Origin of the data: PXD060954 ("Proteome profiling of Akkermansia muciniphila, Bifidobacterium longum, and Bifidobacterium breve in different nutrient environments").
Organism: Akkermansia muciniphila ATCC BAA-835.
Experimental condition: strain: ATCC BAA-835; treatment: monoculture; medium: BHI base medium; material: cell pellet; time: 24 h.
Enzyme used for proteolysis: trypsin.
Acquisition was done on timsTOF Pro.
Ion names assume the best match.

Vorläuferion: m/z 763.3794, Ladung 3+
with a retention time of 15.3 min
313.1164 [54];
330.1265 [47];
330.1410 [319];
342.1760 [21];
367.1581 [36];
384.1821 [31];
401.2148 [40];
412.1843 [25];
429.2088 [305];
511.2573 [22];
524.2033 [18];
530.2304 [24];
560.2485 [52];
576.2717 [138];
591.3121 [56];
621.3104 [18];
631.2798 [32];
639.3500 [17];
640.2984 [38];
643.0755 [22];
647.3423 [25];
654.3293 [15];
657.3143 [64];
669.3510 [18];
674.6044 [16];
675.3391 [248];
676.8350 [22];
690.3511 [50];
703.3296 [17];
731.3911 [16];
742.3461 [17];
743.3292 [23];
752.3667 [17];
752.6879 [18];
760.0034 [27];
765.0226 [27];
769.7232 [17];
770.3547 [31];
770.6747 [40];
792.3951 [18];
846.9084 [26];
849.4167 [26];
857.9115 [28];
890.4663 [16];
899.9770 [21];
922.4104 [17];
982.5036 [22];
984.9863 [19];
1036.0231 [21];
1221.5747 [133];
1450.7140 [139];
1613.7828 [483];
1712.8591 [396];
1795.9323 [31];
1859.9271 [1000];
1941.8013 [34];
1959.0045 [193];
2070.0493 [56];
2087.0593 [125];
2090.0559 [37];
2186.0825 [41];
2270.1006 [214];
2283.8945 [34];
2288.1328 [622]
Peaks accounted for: y5 at 591.3121 | y11 at 1221.5747 | y13 at 1450.7140 | y14 at 1613.7828 | y15 at 1712.8591 | y16 at 1859.9271 | y17 at 1959.0045 | y18 at 2087.0593 | b3 at 330.1410 | b4 at 429.2088 | b5 at 576.2717 | b6 at 675.3391 | b13++ at 742.3461 | b15++ at 849.4167 | y16-CH4SO at 1795.9323 | y18-NH3 at 2070.0493 | b3-NH3 at 313.1164 | b4-NH3 at 412.1843 | a4 at 401.2148 | p at 2288.1328 | internal-NQV at 342.1760 | internal-FVYT at 511.2573 | internal-PGM[+15.9949]DI at 530.2304
Leading candidate: SNQVFVYTKPGM[+15.9949]DITPTVM[+15.9949]K
Estimated confidence: 0.85
Mods: oxidation on M12 and oxidation on M19; Cleavages seen: 9 of 19; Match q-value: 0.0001; Protein match: Outer membrane chaperone Skp (OmpH) (Amuc_0405, B2UND1); Protein positions: 163-182; Stretches of unproven order: S1-N2, T8-K9, P10-D13, I14-T15, P16-K20